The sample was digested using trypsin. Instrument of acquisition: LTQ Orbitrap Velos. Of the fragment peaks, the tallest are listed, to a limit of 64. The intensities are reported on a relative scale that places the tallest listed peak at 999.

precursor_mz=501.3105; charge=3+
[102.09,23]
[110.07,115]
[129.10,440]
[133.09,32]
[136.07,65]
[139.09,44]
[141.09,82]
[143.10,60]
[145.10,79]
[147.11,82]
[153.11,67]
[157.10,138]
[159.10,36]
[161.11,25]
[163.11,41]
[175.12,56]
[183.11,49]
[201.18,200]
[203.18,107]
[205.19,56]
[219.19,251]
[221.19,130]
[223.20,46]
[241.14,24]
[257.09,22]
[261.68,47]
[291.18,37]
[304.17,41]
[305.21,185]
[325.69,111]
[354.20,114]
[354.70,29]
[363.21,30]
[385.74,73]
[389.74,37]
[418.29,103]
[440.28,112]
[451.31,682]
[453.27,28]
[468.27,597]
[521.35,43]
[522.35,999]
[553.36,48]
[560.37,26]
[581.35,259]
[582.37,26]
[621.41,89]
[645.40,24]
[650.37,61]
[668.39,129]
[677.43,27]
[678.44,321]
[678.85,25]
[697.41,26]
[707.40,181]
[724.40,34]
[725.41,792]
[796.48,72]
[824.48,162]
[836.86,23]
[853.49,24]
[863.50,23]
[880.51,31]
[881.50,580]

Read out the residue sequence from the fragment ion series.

The precursor at m/z 501.3105, charge 3+, has a neutral mass of 1500.910 Da.

y series read C-terminus first; origin at water plus a proton (19.018):
y1 451.31: +432.29 = K(+304.21)
y2 522.35: +71.04 = A
y3 621.41: +99.06 = V
y4 678.44: +57.03 = G
From: last y ion; to: whole peptide (MH+); difference: 823.48 = a gap that this step does not resolve

Reading from the N-terminal end, the b series starts at a proton (1.007):
b1 468.27: +467.26 = Y with the terminal +304.21
b2 581.35: +113.08 = L/I
b3 668.39: +87.04 = S
b4 725.41: +57.02 = G
b5 824.48: +99.07 = V
b6 881.50: +57.02 = G
MH+ minus water minus the last b ion: 602.41 = a gap that this step does not resolve

[+304.2054]-YLSGVGVAK[+304.2054] is the matched peptide, and its calculated mass is 1500.913 Da. The masses do not tell L from I, so that choice is not read from the ladders.

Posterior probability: 99%
Labelled peaks: 129.10 is int GV-CO, 136.07 is Imm-Y, 157.10 is int GV, 261.68 is y2^2, 305.21 is whole tag, 440.28 is a1, 451.31 is y1, 468.27 is b1, 522.35 is y2, 553.36 is a2, 581.35 is b2, 621.41 is y3, 650.37 is b3-H2O, 668.39 is b3, 678.44 is y4, 707.40 is b4-H2O, 725.41 is b4, 796.48 is a5, 824.48 is b5, 881.50 is b6